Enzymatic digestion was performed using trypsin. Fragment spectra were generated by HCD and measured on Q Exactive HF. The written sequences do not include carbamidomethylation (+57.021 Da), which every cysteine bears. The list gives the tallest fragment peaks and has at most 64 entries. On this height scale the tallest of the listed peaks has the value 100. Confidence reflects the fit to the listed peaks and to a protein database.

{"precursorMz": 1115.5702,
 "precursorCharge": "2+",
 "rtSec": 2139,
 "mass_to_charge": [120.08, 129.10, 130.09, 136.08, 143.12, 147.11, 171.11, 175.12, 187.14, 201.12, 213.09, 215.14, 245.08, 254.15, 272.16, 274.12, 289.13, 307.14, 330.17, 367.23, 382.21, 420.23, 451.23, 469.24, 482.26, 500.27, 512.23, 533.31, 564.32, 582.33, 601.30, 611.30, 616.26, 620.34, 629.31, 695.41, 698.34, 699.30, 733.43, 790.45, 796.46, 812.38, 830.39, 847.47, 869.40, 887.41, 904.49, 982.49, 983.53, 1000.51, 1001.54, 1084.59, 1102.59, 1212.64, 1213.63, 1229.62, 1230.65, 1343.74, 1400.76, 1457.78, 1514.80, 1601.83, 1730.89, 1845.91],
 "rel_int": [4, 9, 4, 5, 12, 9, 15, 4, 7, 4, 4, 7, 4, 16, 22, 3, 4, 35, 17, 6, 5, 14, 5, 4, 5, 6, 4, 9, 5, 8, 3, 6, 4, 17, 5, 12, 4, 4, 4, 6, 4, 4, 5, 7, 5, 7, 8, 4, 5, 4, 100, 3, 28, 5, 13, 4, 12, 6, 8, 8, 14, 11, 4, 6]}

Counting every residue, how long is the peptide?
Peptide length = 23 residues.

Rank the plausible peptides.
AVTLDESGGGLQTPGGALSLVCK 98%

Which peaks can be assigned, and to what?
{"y1-H2O": 129.10, "y1-NH3": 130.09, "a2": 143.12, "y1": 147.11, "b2": 171.11, "int. TL-CO": 187.14, "int. VT": 201.12, "int. TL": 215.14, "int. DE": 245.08, "b3-H2O": 254.15, "b3": 272.16, "y2-H2O": 289.13, "y2": 307.14, "int. TLD": 330.17, "b4-H2O": 367.23, "b5-H2O": 482.26, "b5": 500.27, "b6-H2O": 611.30, "b7-H2O": 698.34, "y7": 790.45, "b9-H2O": 812.38, "b9": 830.39, "y8": 847.47, "b10-H2O": 869.40, "b10": 887.41, "y9": 904.49, "b11-H2O": 982.49, "y10-H2O": 983.53, "y10": 1001.54, "y11-H2O": 1084.59, "y11": 1102.59, "y12-H2O": 1212.64, "y12-NH3": 1213.63, "y12": 1230.65, "y13": 1343.74, "y14": 1400.76, "y15": 1457.78, "y16": 1514.80, "y17": 1601.83, "y19": 1845.91}

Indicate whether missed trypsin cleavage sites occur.
None.

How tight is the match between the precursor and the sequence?
With a calculated m/z of 1115.5728, the error comes to -2.4 ppm.

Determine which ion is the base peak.
mz=1001.54; ion=y10; description=the last 10 residues (PGGALSLVCK), charge 1+